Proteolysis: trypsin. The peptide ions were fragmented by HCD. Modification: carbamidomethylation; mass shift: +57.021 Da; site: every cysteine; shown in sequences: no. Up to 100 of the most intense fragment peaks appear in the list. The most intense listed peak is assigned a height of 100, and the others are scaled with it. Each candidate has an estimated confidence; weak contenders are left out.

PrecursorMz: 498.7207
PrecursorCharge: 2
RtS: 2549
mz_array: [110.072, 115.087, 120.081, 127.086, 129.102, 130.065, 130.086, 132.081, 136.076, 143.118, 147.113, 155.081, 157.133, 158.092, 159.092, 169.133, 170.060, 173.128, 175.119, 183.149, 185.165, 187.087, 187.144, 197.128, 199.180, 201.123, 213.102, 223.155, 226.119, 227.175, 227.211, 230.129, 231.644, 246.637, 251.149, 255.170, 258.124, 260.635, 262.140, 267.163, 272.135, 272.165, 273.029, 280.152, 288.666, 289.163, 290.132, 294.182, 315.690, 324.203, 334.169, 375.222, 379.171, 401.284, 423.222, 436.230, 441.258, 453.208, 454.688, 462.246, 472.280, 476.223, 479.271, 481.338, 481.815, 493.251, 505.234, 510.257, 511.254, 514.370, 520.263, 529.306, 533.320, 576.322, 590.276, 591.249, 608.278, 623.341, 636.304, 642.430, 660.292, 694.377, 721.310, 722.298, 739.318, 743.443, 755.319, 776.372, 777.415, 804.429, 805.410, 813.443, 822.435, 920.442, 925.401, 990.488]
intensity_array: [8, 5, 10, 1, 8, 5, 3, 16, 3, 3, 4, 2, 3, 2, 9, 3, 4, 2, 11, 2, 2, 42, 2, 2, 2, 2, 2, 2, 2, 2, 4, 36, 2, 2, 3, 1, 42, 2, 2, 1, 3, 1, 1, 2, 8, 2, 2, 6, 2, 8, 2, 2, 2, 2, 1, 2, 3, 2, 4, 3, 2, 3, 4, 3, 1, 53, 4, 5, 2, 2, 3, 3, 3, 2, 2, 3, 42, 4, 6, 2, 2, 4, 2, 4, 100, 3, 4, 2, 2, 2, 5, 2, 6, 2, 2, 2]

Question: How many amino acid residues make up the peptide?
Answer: The peptide has 8 residues.

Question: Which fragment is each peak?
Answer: 175.119 y1 +R; 289.163 y2 +N; 436.230 y3 +F; 493.251 y4 +G; 608.278 y5 +D; 739.318 y6 +M; 925.401 y7 +W; 258.124 b2 +AW; 158.092 y1-NH3; 272.135 y2-NH3; 476.223 y4-NH3; 591.249 y5-NH3; 721.310 y6-H2O; 722.298 y6-NH3; 454.688 y7-NH3^2; 230.129 a2; 120.081 immonium F; 159.092 immonium W

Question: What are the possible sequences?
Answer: AWMDGFNR
Chance of being right: 0.99

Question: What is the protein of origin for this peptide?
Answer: Low-density lipoprotein receptor-related protein 1B (LRP1B, Q9NZR2), residues 679 to 686.

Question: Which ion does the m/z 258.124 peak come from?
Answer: Assignment for m/z 258.124: b2, i.e. the first 2 residues (AW), charge 1+.